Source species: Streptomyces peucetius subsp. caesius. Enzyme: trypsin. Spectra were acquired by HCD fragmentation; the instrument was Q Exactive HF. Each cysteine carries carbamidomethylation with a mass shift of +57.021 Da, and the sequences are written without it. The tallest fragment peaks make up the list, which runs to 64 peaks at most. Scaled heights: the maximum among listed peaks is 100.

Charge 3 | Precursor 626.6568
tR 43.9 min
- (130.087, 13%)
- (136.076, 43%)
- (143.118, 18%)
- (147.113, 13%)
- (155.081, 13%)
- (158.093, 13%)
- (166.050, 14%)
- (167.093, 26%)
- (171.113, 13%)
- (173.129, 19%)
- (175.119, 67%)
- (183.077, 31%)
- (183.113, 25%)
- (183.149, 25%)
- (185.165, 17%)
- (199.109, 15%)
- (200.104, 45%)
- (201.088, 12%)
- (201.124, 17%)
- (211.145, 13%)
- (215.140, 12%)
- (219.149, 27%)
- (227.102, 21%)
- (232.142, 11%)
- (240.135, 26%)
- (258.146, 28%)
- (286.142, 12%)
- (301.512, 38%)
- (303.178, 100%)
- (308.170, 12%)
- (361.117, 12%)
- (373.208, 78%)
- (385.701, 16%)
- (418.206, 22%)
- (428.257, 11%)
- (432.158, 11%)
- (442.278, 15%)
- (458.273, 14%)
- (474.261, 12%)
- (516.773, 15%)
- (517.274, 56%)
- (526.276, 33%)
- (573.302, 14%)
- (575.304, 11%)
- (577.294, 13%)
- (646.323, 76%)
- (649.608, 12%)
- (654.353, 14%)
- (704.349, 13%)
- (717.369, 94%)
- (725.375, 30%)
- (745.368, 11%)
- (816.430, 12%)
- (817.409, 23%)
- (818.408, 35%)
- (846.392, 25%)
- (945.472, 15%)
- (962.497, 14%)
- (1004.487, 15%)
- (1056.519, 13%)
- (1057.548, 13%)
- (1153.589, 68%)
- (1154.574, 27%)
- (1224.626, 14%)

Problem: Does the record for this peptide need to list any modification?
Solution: No.

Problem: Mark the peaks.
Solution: 175.119 -> y1 | 303.178 -> y3 | 646.323 -> y6 | 846.392 -> y8 | 1056.519 -> y10 | 1153.589 -> y11 | 577.294 -> y11(2+) | 1224.626 -> y12 | 200.104 -> b2 | 418.206 -> b4 | 517.274 -> b5 | 725.375 -> b7 | 158.093 -> y1-NH3 | 183.077 -> b2-NH3 | 308.170 -> AVH internal

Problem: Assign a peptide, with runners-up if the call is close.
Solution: AQFAVHAPPIEAEVDGAR, probability 99%